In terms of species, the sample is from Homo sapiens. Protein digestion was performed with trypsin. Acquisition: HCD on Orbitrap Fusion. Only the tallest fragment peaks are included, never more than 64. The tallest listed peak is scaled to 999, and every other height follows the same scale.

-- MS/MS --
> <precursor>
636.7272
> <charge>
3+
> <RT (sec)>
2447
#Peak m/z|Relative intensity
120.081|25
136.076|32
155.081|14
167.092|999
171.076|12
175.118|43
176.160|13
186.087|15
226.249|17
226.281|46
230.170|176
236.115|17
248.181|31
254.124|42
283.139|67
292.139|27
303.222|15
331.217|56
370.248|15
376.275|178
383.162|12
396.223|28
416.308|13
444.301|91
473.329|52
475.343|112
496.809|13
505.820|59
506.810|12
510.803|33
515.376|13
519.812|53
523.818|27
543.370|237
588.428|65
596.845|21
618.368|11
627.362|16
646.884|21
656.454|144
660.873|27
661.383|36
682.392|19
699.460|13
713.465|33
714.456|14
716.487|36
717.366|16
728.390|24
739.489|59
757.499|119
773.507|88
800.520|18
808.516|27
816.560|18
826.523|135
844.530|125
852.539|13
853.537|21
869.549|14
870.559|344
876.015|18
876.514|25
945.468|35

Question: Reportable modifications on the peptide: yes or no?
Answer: Yes - a TMT 6/10/11-plex tag on the N-terminus, carbamidomethylation on H7 and a TMT 6/10/11-plex tag on K13.

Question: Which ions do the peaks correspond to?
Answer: 155.08 = int(PG) | 186.09 = int(GQ) | 230.17 = cleaved tag | 283.14 = int(PGQ) | 292.14 = int(H[Carbamidomethyl]P) | 303.22 = a1 | 331.22 = b1 | 376.28 = y1 | 396.22 = int(PGQI) | 416.31 = a2 | 444.30 = b2 | 475.34 = y2 | 510.80 = b7-H2O 2+ | 515.38 = a3 | 519.81 = b7 2+ | 543.37 = b3 | 588.43 = y3 | 596.85 = b9 2+ | 656.45 = b4 | 660.87 = b10 2+ | 699.46 = y4-NH3 | 716.49 = y4 | 739.49 = b5-H2O | 757.50 = b5 | 773.51 = y5 | 826.52 = b6-H2O | 844.53 = b6 | 853.54 = y6-NH3 | 870.56 = y6

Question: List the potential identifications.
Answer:
* [TMT6plex]-TIVITSH[Carbamidomethyl]PGQIVK[TMT6plex] 0.90

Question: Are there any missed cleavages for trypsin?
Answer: No, none.

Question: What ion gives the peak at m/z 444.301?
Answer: m/z 444.301 is labelled b2, which refers to the first 2 residues (TI), charge 1+.

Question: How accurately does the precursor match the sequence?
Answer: The calculated m/z is 636.7276, so the error is -0.6 ppm.